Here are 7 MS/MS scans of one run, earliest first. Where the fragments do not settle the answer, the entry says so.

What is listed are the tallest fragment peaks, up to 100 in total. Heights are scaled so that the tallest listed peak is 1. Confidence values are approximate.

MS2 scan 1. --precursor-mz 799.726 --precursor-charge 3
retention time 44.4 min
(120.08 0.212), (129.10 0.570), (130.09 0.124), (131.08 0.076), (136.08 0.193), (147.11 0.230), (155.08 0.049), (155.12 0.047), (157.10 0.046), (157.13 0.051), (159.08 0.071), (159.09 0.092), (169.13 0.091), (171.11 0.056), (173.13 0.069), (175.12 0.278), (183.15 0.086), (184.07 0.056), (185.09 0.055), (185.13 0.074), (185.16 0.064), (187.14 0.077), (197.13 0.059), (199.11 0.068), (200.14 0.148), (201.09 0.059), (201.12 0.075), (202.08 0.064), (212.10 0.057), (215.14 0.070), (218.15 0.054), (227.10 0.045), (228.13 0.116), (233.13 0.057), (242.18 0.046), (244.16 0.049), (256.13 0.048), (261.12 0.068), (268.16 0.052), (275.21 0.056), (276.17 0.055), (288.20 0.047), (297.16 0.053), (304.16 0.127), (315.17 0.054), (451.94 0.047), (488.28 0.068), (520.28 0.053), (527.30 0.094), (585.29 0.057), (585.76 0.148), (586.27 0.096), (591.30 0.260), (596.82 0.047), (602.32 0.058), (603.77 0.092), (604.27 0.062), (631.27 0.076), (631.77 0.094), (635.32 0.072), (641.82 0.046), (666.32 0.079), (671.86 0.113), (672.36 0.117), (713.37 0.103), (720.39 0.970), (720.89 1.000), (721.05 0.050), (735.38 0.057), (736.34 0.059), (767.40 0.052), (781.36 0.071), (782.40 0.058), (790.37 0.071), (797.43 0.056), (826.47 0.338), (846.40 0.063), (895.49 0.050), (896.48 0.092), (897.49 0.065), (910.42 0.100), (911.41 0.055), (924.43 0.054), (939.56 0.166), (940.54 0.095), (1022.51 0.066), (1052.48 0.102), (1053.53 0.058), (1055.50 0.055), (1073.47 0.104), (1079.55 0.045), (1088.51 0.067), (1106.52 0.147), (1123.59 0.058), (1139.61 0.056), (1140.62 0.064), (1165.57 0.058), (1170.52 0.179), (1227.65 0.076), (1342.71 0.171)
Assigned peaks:
| m/z | ion |
|---|---|
| 147.11 | y(1) +K |
| 666.32 | y(5) |
| 781.36 | y(6) +D |
| 1073.47 | y(8) +YE |
| 1170.52 | y(9) +P |
| 585.76 | y(9)++ |
| 242.18 | b(2) +KL |
| 713.37 | b(7) |
| 826.47 | b(8) +L |
| 939.56 | b(9) +I |
| 527.30 | b(10)++ +N |
| 1140.62 | b(11) +S |
| 1227.65 | b(12) +S |
| 129.10 | y(1)-H2O |
| 130.09 | y(1)-NH3 |
| 591.30 | y(4)-H2O |
| 602.32 | y(5)-CH4SO |
| 846.40 | y(7)-CH4SO |
| 1106.52 | y(9)-CH4SO |
| 911.41 | y(16)-NH3++ |
| 1123.59 | b(11)-NH3 |
| 735.38 | b(14)-H2O++ |
| 268.16 | int(PGL) |
| 297.16 | int(INS-H2O) |
| 315.17 | int(INS) |
| 136.08 | imm. Y |
| 159.09 | imm. W |
Candidate: KLTESPGLINSSPYEDGW[Oxidation]M[Oxidation]IK (70%)

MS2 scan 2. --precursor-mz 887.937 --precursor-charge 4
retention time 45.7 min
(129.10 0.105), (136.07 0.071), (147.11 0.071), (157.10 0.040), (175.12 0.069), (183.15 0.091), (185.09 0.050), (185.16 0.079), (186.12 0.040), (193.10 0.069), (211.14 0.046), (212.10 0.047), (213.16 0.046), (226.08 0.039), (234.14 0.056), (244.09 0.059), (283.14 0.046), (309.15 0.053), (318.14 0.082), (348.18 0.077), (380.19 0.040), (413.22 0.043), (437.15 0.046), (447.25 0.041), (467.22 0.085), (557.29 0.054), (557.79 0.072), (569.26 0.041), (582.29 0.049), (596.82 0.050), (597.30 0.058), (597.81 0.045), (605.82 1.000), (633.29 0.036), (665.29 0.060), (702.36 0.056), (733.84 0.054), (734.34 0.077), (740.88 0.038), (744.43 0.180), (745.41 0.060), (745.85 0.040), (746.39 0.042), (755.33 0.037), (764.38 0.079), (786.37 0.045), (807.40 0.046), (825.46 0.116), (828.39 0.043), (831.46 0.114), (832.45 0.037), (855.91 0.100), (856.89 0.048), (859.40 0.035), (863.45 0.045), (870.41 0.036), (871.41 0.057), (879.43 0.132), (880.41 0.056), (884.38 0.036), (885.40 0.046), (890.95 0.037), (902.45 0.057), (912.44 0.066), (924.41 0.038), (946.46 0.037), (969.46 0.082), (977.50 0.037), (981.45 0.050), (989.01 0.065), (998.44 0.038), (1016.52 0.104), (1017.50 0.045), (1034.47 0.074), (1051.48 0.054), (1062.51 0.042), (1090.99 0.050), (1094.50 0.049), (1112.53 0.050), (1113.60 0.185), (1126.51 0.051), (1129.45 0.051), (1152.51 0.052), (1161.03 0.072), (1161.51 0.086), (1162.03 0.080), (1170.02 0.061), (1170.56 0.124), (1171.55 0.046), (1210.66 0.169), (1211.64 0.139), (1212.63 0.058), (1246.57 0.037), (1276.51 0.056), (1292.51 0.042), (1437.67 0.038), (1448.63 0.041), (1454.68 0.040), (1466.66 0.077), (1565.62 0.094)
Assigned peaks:
| m/z | ion |
|---|---|
| 147.11 | y(1) +K |
| 234.14 | y(2) +S |
| 348.18 | y(3) +N |
| 447.25 | y(4) +V |
| 744.43 | y(7) +PSI |
| 831.46 | y(8) +S |
| 1016.52 | y(10) +NA |
| 1113.60 | y(11) +P |
| 557.29 | y(11)++ |
| 1210.66 | y(12) +P |
| 605.82 | y(12)++ |
| 318.14 | b(3) +GYP |
| 633.29 | b(5) +IW[Oxidation] |
| 885.40 | b(7) +HD |
| 1466.66 | b(12) |
| 733.84 | b(12)++ |
| 855.91 | b(14)++ +PF |
| 912.44 | b(15)++ +L |
| 969.46 | b(16)++ +N |
| 1090.99 | b(18)++ +EN |
| 1126.51 | b(19)++ +A |
| 1170.02 | b(20)++ +S |
| 129.10 | y(1)-H2O |
| 596.82 | y(12)-H2O++ |
| 597.30 | y(12)-NH3++ |
| 413.22 | b(4)-H2O |
| 1448.63 | b(12)-H2O |
| 1161.03 | b(20)-H2O++ |
| 1161.51 | b(20)-NH3++ |
| 193.10 | a(2) |
| 157.10 | int(SP-CO) |
| 183.15 | int(PI-CO) |
| 185.09 | int(SP) |
| 185.16 | int(IV-CO) |
| 211.14 | int(PI) |
| 212.10 | int(PN) |
| 213.16 | int(IV) |
| 226.08 | int(NE-H2O) |
| 244.09 | int(NE) |
| 283.14 | int(PNA) |
| 309.15 | int(PPN) |
| 380.19 | int(PPNA) |
| 467.22 | int(PPNAS) |
| 136.07 | imm. Y |
| 557.79 | y(11)++ isotope |
| 734.34 | b(12)++ isotope |
Candidate: GYPIW[Oxidation]HDPNRVDPFLNENASPPNASPSIVNSK (65%) / GYPIWH[Oxidation]DPNRVDPFLNENASPPNASPSIVNSK (5%)
Same sequence; the site is what is uncertain.

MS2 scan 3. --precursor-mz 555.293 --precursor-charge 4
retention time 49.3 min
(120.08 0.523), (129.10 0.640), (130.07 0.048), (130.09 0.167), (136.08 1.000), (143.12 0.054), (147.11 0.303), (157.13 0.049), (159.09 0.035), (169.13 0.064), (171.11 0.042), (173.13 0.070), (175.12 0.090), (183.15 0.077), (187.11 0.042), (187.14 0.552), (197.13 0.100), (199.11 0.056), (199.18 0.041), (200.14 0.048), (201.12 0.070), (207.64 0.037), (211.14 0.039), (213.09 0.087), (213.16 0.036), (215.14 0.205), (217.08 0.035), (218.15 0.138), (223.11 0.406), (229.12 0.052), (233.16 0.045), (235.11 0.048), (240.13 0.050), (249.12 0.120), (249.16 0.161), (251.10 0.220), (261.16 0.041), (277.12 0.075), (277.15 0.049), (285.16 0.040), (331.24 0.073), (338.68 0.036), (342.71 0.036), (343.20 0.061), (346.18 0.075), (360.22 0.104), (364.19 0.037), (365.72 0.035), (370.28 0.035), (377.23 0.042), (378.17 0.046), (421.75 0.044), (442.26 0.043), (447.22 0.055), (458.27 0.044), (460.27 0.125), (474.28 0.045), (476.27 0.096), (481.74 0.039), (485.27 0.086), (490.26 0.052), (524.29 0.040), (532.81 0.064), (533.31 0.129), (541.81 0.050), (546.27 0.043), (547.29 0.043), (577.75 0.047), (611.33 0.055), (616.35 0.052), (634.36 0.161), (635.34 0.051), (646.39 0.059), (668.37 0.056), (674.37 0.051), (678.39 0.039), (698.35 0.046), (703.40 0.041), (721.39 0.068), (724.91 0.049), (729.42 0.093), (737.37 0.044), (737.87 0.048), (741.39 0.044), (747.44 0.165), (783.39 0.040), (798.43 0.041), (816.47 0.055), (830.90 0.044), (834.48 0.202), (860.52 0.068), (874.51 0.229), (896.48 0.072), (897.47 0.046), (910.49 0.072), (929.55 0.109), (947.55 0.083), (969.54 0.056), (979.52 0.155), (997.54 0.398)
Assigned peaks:
| m/z | ion |
|---|---|
| 147.11 | y(1) +K |
| 218.15 | y(2) +A |
| 331.24 | y(3) +L |
| 460.27 | y(4) +E |
| 783.39 | y(7) +SD[Cation:Na]V |
| 896.48 | y(8) +L |
| 611.33 | y(11)++ +LPD |
| 129.10 | b(2)++ +KK |
| 533.31 | b(4) +FE |
| 634.36 | b(5) +T |
| 747.44 | b(6) +L |
| 834.48 | b(7) +S |
| 997.54 | b(8) +Y |
| 130.09 | y(1)-NH3 |
| 201.12 | y(2)-NH3 |
| 442.26 | y(4)-H2O |
| 546.27 | y(10)-NH3++ |
| 616.35 | b(5)-H2O |
| 729.42 | b(6)-H2O |
| 816.47 | b(7)-H2O |
| 979.52 | b(8)-H2O |
| 490.26 | b(8)-H2O++ |
| 969.54 | a(8) |
| 183.15 | int(LP-CO) |
| 187.14 | int(TL-CO) |
| 197.13 | int(TL-H2O) |
| 211.14 | int(LP) |
| 213.09 | int(PD) |
| 215.14 | int(TL) |
| 223.11 | int(SY-CO) |
| 229.12 | int(DL) |
| 249.12 | int(FE-CO) |
| 249.16 | int(YL-CO) |
| 251.10 | int(SY) |
| 277.12 | int(FE) |
| 277.15 | int(YL) |
| 346.18 | int(LSY-H2O) |
| 364.19 | int(LSY) |
| 378.17 | int(FET) |
| 120.08 | imm. F |
| 136.08 | imm. Y |
Candidate: KKFETLSYLPDLSDVELAK with a sodium ion in place of a proton (+21.982 Da); the site is not settled (90%)

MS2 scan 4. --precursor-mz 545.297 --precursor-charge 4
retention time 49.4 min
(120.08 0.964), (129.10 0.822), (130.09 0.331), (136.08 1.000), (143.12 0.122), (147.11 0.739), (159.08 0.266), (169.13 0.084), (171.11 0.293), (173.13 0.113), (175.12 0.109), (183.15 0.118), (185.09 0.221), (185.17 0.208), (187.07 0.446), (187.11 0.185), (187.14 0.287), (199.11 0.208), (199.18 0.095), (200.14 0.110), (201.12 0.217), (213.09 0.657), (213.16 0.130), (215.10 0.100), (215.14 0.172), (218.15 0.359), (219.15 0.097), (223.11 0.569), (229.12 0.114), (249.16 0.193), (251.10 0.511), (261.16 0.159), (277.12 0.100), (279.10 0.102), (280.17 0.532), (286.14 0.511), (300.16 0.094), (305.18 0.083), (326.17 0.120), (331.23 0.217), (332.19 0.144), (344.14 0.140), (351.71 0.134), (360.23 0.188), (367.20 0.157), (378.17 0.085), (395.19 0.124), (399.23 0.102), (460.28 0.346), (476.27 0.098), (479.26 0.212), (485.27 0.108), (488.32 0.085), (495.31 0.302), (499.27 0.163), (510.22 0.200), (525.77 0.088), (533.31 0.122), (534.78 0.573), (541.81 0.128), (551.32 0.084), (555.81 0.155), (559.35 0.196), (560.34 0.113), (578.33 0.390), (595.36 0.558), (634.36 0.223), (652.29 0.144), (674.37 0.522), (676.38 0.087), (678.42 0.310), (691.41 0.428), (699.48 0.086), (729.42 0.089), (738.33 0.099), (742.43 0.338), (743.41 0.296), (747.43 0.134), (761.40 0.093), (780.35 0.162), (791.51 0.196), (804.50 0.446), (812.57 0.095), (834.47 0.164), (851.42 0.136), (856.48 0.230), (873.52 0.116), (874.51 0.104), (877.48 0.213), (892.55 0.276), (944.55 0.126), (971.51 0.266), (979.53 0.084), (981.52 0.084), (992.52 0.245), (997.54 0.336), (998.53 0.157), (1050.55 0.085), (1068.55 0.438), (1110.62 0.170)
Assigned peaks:
| m/z | ion |
|---|---|
| 147.11 | y(1) +K |
| 218.15 | y(2) +A |
| 331.23 | y(3) +L |
| 460.28 | y(4) +E |
| 559.35 | y(5) +V |
| 674.37 | y(6) +D |
| 761.40 | y(7) +S |
| 971.51 | y(9) +D[Dehydrated]L |
| 1068.55 | y(10) +P |
| 534.78 | y(10)++ |
| 129.10 | b(2)++ +KK |
| 533.31 | b(4) +FE |
| 634.36 | b(5) +T |
| 747.43 | b(6) +L |
| 834.47 | b(7) +S |
| 997.54 | b(8) +Y |
| 499.27 | b(8)++ |
| 1110.62 | b(9) +L |
| 555.81 | b(9)++ |
| 130.09 | y(1)-NH3 |
| 200.14 | y(2)-H2O |
| 201.12 | y(2)-NH3 |
| 856.48 | y(8)-H2O |
| 1050.55 | y(10)-H2O |
| 525.77 | y(10)-H2O++ |
| 729.42 | b(6)-H2O |
| 979.53 | b(8)-H2O |
| 344.14 | int(DVE) |
| 378.17 | int(FET) |
| 395.19 | int(PD[Dehydrated]LS) |
| 510.22 | int(PD[Dehydrated]LSD) |
| 120.08 | imm. F |
| 136.08 | imm. Y |
Candidate: KKFETLSYLPD[Dehydrated]LSDVELAK (60%) / KKFETLSYLPDLS[Dehydrated]DVELAK (25%)
Same sequence; the site is what is uncertain.

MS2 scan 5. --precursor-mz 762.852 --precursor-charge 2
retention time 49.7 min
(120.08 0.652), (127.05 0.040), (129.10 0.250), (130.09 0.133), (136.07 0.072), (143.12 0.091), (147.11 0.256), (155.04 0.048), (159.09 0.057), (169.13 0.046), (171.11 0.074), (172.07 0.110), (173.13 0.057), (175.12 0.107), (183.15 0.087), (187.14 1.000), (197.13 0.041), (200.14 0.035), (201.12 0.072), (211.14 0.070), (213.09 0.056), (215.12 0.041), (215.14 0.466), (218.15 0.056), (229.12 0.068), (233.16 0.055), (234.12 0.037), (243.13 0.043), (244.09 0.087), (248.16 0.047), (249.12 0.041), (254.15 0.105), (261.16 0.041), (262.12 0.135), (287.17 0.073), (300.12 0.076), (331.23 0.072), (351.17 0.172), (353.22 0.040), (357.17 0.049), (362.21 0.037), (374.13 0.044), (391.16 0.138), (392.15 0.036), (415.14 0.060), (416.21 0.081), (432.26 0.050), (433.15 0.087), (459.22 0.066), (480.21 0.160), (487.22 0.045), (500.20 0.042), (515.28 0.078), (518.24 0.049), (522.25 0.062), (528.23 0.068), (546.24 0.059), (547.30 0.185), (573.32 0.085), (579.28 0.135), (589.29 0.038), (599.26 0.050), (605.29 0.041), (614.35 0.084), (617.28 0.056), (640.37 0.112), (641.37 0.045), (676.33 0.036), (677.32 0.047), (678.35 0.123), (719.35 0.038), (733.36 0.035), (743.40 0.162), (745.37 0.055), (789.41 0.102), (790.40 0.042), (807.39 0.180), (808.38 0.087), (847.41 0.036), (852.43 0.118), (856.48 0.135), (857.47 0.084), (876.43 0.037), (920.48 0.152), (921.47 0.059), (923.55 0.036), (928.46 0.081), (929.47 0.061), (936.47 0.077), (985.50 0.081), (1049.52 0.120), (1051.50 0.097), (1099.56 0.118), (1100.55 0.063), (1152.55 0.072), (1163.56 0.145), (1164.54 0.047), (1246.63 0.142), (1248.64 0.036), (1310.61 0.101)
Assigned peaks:
| m/z | ion |
|---|---|
| 147.11 | y(1) +K |
| 432.26 | y(3) +WV |
| 676.33 | y(5) +ED |
| 789.41 | y(6) +I |
| 936.47 | y(7) +F |
| 1051.50 | y(8) +D |
| 1152.55 | y(9) +T |
| 677.32 | y(11)++ +NS |
| 172.07 | b(2) +GN |
| 129.10 | y(1)-H2O |
| 130.09 | y(1)-NH3 |
| 155.04 | b(2)-NH3 |
| 120.08 | imm. F |
| 159.09 | imm. W |
Candidate: GNNSTDFIEDWVK (95%)

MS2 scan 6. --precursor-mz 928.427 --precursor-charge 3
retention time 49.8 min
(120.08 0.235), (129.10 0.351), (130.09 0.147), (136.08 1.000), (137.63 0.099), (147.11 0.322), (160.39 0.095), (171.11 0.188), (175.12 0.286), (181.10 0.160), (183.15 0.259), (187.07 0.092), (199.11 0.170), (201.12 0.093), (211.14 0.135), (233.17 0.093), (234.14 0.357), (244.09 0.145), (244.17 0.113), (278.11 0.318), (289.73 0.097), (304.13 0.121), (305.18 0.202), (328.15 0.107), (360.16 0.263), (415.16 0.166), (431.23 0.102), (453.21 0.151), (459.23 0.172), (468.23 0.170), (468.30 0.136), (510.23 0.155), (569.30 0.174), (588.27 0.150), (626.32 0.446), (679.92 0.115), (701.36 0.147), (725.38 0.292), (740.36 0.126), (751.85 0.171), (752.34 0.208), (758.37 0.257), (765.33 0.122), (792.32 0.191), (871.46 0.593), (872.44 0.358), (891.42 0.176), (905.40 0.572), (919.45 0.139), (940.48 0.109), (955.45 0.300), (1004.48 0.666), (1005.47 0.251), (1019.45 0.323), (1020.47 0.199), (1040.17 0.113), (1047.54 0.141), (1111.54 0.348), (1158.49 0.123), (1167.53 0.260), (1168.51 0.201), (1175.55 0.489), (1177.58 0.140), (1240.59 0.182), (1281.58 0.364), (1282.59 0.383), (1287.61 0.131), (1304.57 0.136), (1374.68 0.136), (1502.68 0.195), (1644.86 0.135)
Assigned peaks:
| m/z | ion |
|---|---|
| 147.11 | y(1) +K |
| 234.14 | y(2) +S |
| 305.18 | y(3) +A |
| 569.30 | y(5) +TY |
| 626.32 | y(6) +G |
| 725.38 | y(7) +V |
| 1019.45 | y(9) +MM[Dioxidation] |
| 510.23 | y(9)++ |
| 1175.55 | y(11) +GV |
| 588.27 | y(11)++ |
| 1304.57 | y(12) +E |
| 1502.68 | y(14) +PT |
| 751.85 | y(14)++ |
| 211.14 | b(2) +IP |
| 701.36 | b(6) |
| 758.37 | b(7) +G |
| 905.40 | b(8) +M[Oxidation] |
| 1004.48 | b(9) +V |
| 1167.53 | b(10) +Y |
| 1281.58 | b(11) +N |
| 129.10 | y(1)-H2O |
| 130.09 | y(1)-NH3 |
| 740.36 | b(7)-H2O |
| 940.48 | b(9)-CH4SO |
| 183.15 | a(2) |
| 171.11 | int(PT-CO) |
| 181.10 | int(PT-H2O) |
| 187.07 | int(EG) |
| 199.11 | int(PT) |
| 278.11 | int(YN) |
| 304.13 | int(GM[Oxidation]V) |
| 328.15 | int(PTE) |
| 360.16 | int(PDF) |
| 459.23 | int(PDFV) |
| 120.08 | imm. F |
| 136.08 | imm. Y |
| 752.34 | y(14)++ isotope |
| 1282.59 | b(11) isotope |
Candidate: IPDFVEGM[Oxidation]VYNPTEGVMM[Dioxidation]VGTYASK (50%) / IPDFVEGM[Oxidation]VYNPTEGVM[Dioxidation]MVGTYASK (40%)
Same sequence; the site is what is uncertain.

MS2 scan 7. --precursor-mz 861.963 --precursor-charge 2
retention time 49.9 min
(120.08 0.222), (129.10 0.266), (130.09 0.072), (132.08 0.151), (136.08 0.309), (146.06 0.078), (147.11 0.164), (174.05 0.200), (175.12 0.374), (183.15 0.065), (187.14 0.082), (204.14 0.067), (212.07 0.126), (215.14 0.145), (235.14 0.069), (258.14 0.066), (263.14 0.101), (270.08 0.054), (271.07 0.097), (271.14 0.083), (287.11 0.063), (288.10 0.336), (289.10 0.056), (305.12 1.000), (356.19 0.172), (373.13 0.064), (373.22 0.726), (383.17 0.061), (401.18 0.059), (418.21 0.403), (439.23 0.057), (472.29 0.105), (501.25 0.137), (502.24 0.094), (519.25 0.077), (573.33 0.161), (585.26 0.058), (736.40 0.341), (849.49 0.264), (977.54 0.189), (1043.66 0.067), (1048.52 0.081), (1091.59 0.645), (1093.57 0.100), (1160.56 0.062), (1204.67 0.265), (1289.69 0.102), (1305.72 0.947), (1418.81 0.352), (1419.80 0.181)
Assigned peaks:
| m/z | ion |
|---|---|
| 175.12 | y(1) +R |
| 373.22 | y(3) +PT |
| 472.29 | y(4) +V |
| 573.33 | y(5) +T |
| 736.40 | y(6) +Y |
| 849.49 | y(7) +L |
| 977.54 | y(8) +Q |
| 1091.59 | y(9) +N |
| 1204.67 | y(10) +I |
| 1305.72 | y(11) +T |
| 1418.81 | y(12) +I |
| 305.12 | b(2) +NW[Trp->Kynurenin] |
| 418.21 | b(3) +I |
| 519.25 | b(4) +T |
| 356.19 | y(3)-NH3 |
| 287.11 | b(2)-H2O |
| 288.10 | b(2)-NH3 |
| 401.18 | b(3)-NH3 |
| 501.25 | b(4)-H2O |
| 187.14 | int(IT-CO) |
| 215.14 | int(IT) |
| 136.08 | imm. Y |
Candidate: NW[Trp->Kynurenin]ITINQLYTVPTR (90%)

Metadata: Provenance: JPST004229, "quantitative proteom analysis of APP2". The specimen is from Arabidopsis thaliana. Proteolytic enzyme: trypsin. Acquisition details: instrument Orbitrap Exploris 480, fragmentation HCD.